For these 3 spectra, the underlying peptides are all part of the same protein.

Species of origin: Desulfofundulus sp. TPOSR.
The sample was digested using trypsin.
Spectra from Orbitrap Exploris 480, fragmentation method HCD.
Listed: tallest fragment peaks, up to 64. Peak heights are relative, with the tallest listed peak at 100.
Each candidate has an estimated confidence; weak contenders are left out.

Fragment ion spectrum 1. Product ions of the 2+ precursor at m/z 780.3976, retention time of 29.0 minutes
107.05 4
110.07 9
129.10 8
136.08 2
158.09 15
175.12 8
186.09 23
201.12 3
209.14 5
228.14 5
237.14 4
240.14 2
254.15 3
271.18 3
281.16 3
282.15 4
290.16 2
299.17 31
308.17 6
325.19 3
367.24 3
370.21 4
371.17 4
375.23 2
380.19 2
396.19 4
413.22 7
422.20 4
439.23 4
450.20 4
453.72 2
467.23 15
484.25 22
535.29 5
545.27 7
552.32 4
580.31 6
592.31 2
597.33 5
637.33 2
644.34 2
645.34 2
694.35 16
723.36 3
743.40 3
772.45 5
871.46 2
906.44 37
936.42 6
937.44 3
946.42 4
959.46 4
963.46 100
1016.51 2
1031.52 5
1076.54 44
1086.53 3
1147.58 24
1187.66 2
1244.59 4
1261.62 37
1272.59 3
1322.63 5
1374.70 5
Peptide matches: {"NALNALGPDNIYER": "99%"}
Fragment matches: 136.08 (Y immonium) | 158.09 (a2) | 175.12 (y1) | 186.09 (b2) | 228.14 (int(LN)) | 271.18 (a3) | 281.16 (b3-H2O) | 282.15 (b3-NH3) | 299.17 (b3) | 370.21 (int(ALNA)) | 396.19 (b4-NH3) | 413.22 (b4) | 450.20 (y3-NH3) | 453.72 (y7 2+) | 467.23 (y3) | 484.25 (b5) | 580.31 (y4) | 597.33 (b6) | 637.33 (b7-NH3) | 694.35 (y5) | 906.44 (y7) | 963.46 (y8) | 1076.54 (y9) | 1147.58 (y10) | 1244.59 (y11-NH3) | 1261.62 (y11) | 1374.70 (y12)

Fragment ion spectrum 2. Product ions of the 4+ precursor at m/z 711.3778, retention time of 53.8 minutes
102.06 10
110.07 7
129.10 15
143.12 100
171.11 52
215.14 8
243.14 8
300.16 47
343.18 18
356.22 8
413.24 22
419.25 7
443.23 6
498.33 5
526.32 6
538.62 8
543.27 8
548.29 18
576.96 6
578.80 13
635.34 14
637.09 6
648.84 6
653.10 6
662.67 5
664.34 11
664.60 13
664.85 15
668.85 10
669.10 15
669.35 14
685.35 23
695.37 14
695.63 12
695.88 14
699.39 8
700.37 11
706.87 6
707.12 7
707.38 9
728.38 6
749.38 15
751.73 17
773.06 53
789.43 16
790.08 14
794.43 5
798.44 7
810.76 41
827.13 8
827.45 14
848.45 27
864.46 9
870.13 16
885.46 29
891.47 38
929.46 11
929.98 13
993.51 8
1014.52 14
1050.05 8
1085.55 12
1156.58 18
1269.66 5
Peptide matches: {"GLELLAM(ox)LKEDSEKLAAESLHELMR": "99%"}
Fragment matches: 102.06 (E immonium) | 110.07 (H immonium) | 143.12 (a2) | 171.11 (b2) | 215.14 (int(LE-CO)) | 243.14 (int(LE)) | 300.16 (b3) | 343.18 (y5 2+) | 356.22 (int(LEL)) | 413.24 (b4) | 419.25 (y3) | 443.23 (y7 2+) | 498.33 (a5) | 526.32 (b5) | 538.62 (y14 3+) | 543.27 (y9 2+) | 548.29 (y4) | 576.96 (y15 3+) | 578.80 (y10 2+) | 635.34 (y11 2+) | 662.67 (y17 3+) | 668.85 (y23 4+) | 669.10 (y23 4+ isotope) | 669.35 (y23 4+ 2nd isotope) | 685.35 (y5) | 699.39 (y12 2+) | 700.37 (y18 3+) | 706.87 (p-H2O 4+) | 707.12 (p-NH3 4+) | 707.38 (p-NH3 4+ isotope) | 749.38 (y19 3+) | 773.06 (y20 3+) | 798.44 (y6) | 810.76 (y21 3+) | 848.45 (y22 3+) | 885.46 (y7) | 891.47 (y23 3+) | 929.46 (y16 2+) | 993.51 (y17 2+) | 1014.52 (y8) | 1050.05 (y18 2+) | 1085.55 (y9) | 1156.58 (y10) | 1269.66 (y11)

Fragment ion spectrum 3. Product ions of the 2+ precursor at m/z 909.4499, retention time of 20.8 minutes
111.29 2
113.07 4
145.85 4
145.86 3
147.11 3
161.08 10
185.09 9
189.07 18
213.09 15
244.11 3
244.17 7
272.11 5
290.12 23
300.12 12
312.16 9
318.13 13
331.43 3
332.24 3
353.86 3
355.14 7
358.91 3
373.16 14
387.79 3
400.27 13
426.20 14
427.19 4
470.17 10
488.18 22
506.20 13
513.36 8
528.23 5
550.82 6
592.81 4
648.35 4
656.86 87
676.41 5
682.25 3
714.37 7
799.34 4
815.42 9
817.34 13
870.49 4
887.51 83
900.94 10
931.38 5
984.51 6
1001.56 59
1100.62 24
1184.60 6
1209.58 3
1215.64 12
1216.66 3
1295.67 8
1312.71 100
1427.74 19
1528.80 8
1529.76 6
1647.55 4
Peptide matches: {"GMTTDPDVNPNYIRPK": "99%"}
Fragment matches: 147.11 (y1) | 161.08 (a2) | 185.09 (int(DP-CO)) | 189.07 (b2) | 213.09 (int(DP)) | 244.17 (y2) | 272.11 (b3-H2O) | 290.12 (b3) | 300.12 (int(TTD-H2O)) | 312.16 (int(PDV)) | 318.13 (int(TTD)) | 373.16 (b4-H2O) | 400.27 (y3) | 426.20 (int(PDVN)) | 488.18 (b5-H2O) | 506.20 (b5) | 513.36 (y4) | 550.82 (y9 2+) | 648.35 (y11-NH3 2+) | 656.86 (y11 2+) | 676.41 (y5) | 714.37 (y12 2+) | 799.34 (b8-H2O) | 815.42 (y14 2+) | 817.34 (b8) | 870.49 (y7-NH3) | 887.51 (y7) | 900.94 (p-NH3 2+) | 931.38 (b9) | 1001.56 (y8) | 1100.62 (y9) | 1215.64 (y10) | 1295.67 (y11-NH3) | 1312.71 (y11) | 1427.74 (y12) | 1528.80 (y13)

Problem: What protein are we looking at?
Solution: Adenylylsulfate reductase subunit A (SAMN02745219_03058, A0A1M6L506, Desulfofundulus thermosubterraneus).

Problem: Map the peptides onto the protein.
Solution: NALNALGPDNIYER (148-161), GMTTDPDVNPNYIRPK (487-502), GLELLAMLKEDSEKLAAESLHELMR (533-557).

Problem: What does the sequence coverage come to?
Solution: Sequence coverage is 9% (55 of 627 residues).